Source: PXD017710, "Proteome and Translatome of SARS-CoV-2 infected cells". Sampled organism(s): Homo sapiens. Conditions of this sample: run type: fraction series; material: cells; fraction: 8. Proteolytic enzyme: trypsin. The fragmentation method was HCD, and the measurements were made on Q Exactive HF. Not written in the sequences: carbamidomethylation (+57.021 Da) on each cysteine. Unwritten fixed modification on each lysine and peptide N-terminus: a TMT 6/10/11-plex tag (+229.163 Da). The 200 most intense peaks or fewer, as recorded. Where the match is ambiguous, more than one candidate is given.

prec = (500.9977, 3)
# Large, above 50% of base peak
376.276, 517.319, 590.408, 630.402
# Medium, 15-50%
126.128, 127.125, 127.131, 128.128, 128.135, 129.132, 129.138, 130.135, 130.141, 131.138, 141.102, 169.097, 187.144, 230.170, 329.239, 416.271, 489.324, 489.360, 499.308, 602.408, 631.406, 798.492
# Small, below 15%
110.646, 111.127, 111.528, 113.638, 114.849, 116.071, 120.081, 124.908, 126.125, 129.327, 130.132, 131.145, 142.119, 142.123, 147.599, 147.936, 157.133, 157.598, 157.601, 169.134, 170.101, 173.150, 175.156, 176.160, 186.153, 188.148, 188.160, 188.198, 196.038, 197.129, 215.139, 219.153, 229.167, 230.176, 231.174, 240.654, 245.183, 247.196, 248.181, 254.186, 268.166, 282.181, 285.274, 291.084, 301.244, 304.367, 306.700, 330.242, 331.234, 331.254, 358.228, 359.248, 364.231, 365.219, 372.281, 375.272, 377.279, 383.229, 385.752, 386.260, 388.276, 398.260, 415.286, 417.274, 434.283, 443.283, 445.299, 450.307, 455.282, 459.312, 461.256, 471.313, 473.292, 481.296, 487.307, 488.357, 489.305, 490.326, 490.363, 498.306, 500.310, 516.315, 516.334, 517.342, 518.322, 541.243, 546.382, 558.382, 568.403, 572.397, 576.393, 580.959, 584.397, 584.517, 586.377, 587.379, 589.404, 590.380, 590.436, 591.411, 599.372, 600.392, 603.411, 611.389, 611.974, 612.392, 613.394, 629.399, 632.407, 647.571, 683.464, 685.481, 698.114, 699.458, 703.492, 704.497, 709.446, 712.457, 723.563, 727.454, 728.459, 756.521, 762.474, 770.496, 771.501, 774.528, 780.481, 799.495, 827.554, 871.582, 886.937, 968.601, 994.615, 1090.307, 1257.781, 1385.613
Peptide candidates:
#1 VSTLPAITLK	0.99
Modified residues: only the fixed ones
Molecular formula: C64[13C]8H127N13[15N]2O18
Theoretical neutral mass: 1499.9693 Da
Mass error: +1.3 ppm
Backbone bonds with an ion: 9 of 9
Protein match: Cathepsin D (CTSD, P07339)
Position in protein: 332-341
Residues whose order the peaks leave open: none
Annotation: [(376.276, "y1"), (489.360, "y2"), (245.183, "y2 2+"), (590.408, "y3"), (703.492, "y4"), (774.528, "y5"), (871.582, "y6"), (329.239, "b1"), (416.271, "b2"), (517.319, "b3"), (630.402, "b4"), (727.454, "b5"), (798.492, "b6"), (359.248, "y1-NH3"), (572.397, "y3-H2O"), (685.481, "y4-H2O"), (756.521, "y5-H2O"), (398.260, "b2-H2O"), (499.308, "b3-H2O"), (612.392, "b4-H2O"), (709.446, "b5-H2O"), (780.481, "b6-H2O"), (994.615, "b8-H2O"), (301.244, "a1"), (388.276, "a2"), (489.324, "a3"), (602.408, "a4"), (699.458, "a5"), (770.496, "a6"), (141.102, "internal PA-CO"), (169.097, "internal PA"), (187.144, "internal TL-CO"), (197.129, "internal TL-H2O"), (215.139, "internal TL"), (282.181, "internal LPA"), (383.229, "internal TLPA"), (230.170, "cleaved tag"), (126.125, "tag reporter"), (126.128, "tag reporter"), (127.125, "tag reporter"), (127.131, "tag reporter"), (128.128, "tag reporter"), (128.135, "tag reporter"), (129.132, "tag reporter"), (129.138, "tag reporter"), (130.132, "tag reporter"), (130.135, "tag reporter"), (130.141, "tag reporter"), (131.138, "tag reporter"), (131.145, "tag reporter"), (170.101, "internal PA isotope"), (188.148, "internal TL-CO isotope"), (231.174, "cleaved tag isotope"), (330.242, "b1 isotope"), (377.279, "y1 isotope"), (417.274, "b2 isotope"), (490.326, "a3 isotope"), (490.363, "y2 isotope"), (500.310, "b3-H2O isotope"), (518.322, "b3 isotope"), (591.411, "y3 isotope"), (603.411, "a4 isotope"), (613.394, "b4-H2O isotope"), (631.406, "b4 isotope"), (632.407, "b4 2nd isotope"), (704.497, "y4 isotope"), (728.459, "b5 isotope"), (771.501, "a6 isotope"), (799.495, "b6 isotope")]